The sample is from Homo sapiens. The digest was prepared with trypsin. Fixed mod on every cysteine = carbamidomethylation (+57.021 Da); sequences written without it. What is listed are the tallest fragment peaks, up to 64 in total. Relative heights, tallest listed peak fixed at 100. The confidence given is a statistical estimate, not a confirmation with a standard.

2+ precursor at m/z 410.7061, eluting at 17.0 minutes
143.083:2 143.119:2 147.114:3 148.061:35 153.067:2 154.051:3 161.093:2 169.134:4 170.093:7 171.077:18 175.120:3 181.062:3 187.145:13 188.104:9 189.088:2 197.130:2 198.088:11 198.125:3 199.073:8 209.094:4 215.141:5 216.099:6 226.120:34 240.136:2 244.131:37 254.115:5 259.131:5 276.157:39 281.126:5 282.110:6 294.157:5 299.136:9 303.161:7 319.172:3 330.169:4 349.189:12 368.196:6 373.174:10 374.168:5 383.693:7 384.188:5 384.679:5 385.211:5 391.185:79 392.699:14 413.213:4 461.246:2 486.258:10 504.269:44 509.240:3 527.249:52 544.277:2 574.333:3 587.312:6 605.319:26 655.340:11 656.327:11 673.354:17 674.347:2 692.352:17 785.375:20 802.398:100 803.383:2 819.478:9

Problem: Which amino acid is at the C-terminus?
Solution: Glutamate, i.e. E.

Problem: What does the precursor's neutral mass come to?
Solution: 819.398 Da, where the mass equals 2 times (m/z − 1.00728).

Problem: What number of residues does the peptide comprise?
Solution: 7 residues in total.

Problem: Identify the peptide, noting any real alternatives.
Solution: QSTLDKE
Reliability: firm, 99%

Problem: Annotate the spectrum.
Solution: y1 (148.06), y2 (276.16), y3 (391.19), y4 (504.27), y5 (605.32), y5 2+ (303.16), y6 (692.35), b2 (216.10), b6 (673.35), y2-NH3 (259.13), y3-H2O (373.17), y4-H2O (486.26), y5-H2O (587.31), y5-H2O 2+ (294.16), b2-H2O (198.09), b2-NH3 (199.07), b3-H2O (299.14), b5-H2O (527.25), b6-H2O (655.34), b6-NH3 (656.33), a2 (188.10), ST-CO internal (161.09), ST-H2O internal (171.08), TL-CO internal (187.15), ST internal (189.09), TL-H2O internal (197.13), TL internal (215.14), DK internal (244.13), TLD internal (330.17)

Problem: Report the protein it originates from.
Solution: C4b-binding protein alpha chain (C4BPA, P04003), residues 590 to 596.

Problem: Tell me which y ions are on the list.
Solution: y1, y2, y3, y4, y5 and y6.

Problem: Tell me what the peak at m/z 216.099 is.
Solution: m/z 216.099 corresponds to b2, i.e. the first 2 residues (QS), charge 1+.